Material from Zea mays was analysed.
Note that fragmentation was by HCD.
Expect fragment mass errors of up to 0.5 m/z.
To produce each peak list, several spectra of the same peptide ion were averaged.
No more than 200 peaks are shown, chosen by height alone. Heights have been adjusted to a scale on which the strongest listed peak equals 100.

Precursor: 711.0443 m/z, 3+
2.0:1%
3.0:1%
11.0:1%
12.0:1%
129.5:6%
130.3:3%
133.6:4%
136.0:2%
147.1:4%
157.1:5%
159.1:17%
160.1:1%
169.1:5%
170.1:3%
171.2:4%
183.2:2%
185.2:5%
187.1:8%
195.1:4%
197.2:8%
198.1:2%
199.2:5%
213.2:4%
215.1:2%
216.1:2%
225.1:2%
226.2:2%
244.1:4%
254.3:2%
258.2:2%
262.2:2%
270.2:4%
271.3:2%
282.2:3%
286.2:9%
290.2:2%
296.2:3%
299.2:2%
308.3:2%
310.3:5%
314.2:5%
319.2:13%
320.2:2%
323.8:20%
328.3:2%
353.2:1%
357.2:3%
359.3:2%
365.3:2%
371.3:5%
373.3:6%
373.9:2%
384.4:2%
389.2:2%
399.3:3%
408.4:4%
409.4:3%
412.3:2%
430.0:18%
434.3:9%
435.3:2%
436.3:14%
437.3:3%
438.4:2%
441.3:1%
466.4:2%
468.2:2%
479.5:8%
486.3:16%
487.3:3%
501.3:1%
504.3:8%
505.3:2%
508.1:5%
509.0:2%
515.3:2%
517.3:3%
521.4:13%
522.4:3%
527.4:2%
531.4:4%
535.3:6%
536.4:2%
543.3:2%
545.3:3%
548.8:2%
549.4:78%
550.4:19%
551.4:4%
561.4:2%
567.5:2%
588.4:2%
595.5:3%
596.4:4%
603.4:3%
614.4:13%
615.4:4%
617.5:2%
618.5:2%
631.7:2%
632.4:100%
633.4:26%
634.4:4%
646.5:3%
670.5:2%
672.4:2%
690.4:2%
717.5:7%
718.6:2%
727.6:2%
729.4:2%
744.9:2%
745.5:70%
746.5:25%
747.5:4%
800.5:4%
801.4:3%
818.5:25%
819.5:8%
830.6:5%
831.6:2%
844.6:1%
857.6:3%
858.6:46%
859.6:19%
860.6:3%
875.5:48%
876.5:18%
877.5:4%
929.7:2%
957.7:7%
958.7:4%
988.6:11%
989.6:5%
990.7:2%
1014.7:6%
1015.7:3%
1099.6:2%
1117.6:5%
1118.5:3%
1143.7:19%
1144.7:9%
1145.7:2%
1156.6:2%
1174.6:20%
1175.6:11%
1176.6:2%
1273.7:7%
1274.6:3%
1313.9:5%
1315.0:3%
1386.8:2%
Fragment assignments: 147.1 (y1+), 262.2 (y2+), 319.2 (y3+), 434.3 (y4+), 535.3 (y5+), 632.4 (y6+), 818.5 (y7+), 875.5 (y8+), 988.6 (y9+), 1117.6 (y10+), 1174.6 (y11+), 1273.7 (y12+), 195.1 (b2+), 308.3 (b3+), 436.3 (b5+), 549.4 (b6+), 646.5 (b7+), 323.8 (b7++), 745.5 (b8+), 858.6 (b9+), 430.0 (b9++), 957.7 (b10+), 479.5 (b10++), 1014.7 (b11+), 508.1 (b11++), 1143.7 (b12+), 1313.9 (b14+), 517.3 (y5-H2O+), 614.4 (y6-H2O+), 1156.6 (y11-H2O+), 531.4 (b6-H2O+), 521.4 (a6+), 159.1 (imm W), 435.3 (y4+ M+1), 437.3 (b5+ M+1), 536.4 (y5+ M+1), 550.4 (b6+ M+1), 633.4 (y6+ M+1), 746.5 (b8+ M+1), 819.5 (y7+ M+1), 859.6 (b9+ M+1), 876.5 (y8+ M+1), 958.7 (b10+ M+1), 989.6 (y9+ M+1), 1015.7 (b11+ M+1), 1118.5 (y10+ M+1), 1144.7 (b12+ M+1), 1175.6 (y11+ M+1), 1274.6 (y12+ M+1), 1315.0 (b14+ M+1)
Top hit: HGLGAIPVIVGEIGWPTDGDK (near certain, 99%)
Modified residues: none
Elemental formula: C97H151N25O29
Matched intensity: 72%
Order taken from the database: H1-G2, G4-A5